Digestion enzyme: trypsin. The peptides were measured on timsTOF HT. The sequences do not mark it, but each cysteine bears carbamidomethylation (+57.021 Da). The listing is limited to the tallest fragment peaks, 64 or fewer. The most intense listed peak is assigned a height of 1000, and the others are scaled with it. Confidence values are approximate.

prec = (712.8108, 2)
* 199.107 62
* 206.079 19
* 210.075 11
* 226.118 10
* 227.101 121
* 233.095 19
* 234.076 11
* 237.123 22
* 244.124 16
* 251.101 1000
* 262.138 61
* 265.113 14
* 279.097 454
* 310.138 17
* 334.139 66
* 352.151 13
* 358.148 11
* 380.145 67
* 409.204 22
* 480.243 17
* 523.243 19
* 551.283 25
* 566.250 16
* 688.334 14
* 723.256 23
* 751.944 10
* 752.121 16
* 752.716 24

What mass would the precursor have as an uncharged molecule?
Using (m/z − 1.00728) × 2, the mass is 1423.607 Da.

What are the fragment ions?
262.138 [y2 +DK]; 409.204 [y3 +F]; 480.243 [y4 +A]; 551.283 [y5 +A]; 688.334 [y6 +H]; 523.243 [y9 2+ +PEM]; 279.097 [b2 +DY]; 380.145 [b3 +T]; 251.101 [a2]; 352.151 [a3]; 199.107 [internal-TP]; 227.101 [internal-PE]; 334.139 [internal-AFD]

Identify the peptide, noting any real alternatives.
DYTPEMHAAFDK - firm, 99%